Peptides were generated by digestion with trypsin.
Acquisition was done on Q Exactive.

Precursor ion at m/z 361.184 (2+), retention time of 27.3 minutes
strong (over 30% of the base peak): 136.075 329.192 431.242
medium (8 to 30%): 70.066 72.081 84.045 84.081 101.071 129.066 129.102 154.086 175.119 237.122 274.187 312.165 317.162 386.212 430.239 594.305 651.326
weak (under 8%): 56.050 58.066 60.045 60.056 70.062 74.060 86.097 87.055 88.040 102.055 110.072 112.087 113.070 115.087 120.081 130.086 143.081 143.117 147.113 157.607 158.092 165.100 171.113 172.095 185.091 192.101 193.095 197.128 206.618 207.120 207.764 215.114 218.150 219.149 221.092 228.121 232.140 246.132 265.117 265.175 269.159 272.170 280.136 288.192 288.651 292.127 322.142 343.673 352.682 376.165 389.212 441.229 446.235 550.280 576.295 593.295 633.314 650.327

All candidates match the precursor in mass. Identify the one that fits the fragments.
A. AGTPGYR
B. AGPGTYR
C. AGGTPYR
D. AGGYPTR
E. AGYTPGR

E, that is, AGYTPGR.

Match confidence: near certain
Peak assignments:
175.12,y1
232.14,y2
329.19,y3
430.24,y4
593.30,y5
650.33,y6
129.07,b2
292.13,b3
158.09,y1-NH3
215.11,y2-NH3
312.17,y3-NH3
206.62,y4-H2O²⁺
101.07,a2
193.10,int. GY-CO
221.09,int. GY
237.12,int. YT-CO
265.12,int. YT
322.14,int. GYT
70.07,Imm-P
74.06,Imm-T
112.09,Imm-R-NH3
136.08,Imm-Y